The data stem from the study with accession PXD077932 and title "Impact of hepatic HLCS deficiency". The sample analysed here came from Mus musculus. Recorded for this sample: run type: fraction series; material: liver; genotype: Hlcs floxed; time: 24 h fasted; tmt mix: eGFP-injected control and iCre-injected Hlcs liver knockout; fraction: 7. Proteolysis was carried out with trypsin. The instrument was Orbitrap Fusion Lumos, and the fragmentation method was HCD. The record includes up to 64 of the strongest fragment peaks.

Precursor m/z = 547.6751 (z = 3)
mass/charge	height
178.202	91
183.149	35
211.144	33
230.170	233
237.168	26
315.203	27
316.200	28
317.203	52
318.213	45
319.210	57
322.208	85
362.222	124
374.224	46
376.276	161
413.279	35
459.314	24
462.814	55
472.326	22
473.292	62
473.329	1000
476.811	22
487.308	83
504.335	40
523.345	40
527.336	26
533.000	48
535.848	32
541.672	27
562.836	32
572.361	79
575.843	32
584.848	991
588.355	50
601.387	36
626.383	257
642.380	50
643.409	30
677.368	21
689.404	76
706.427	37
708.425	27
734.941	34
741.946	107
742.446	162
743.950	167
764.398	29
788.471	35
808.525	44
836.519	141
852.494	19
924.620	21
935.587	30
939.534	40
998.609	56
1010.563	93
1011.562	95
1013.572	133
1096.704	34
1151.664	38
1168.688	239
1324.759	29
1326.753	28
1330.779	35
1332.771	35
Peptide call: [TMT6plex]-SGIRPLVTDPK[TMT6plex]
Confidence: 0.99
Mods: a TMT 6/10/11-plex tag on the N-terminus and a TMT 6/10/11-plex tag on K11; Chemical formula: C68[13C]8H131N17[15N]2O20; Precursor mass error: +0.5 ppm; Intensity explained: 67%; Cleavages seen: 9 of 10; Organism: Mus musculus; Precursor neutral mass: 1640.003 Da; Residues the ladder does not order: P5-L6
Matched peaks: int(PL-CO) = 183.149; int(PL) = 211.144; cleaved tag = 230.170; y(2)^2+ = 237.168; b(1) = 317.203; b(4)^2+ = 322.208; b(5)-NH3^2+ = 362.222; b(2) = 374.224; y(1) = 376.276; a(3) = 459.314; y(2) = 473.329; b(7)^2+ = 476.811; b(3) = 487.308; b(8)^2+ = 527.336; parent-H2O^3+ = 541.672; b(9)-H2O^2+ = 575.843; b(9)^2+ = 584.848; y(3) = 588.355; b(4)-NH3 = 626.383; b(4) = 643.409; y(4) = 689.404; y(5) = 788.471; b(6)-NH3 = 836.519; b(7)-NH3 = 935.587; y(7) = 998.609; b(9)-NH3 = 1151.664; b(9) = 1168.688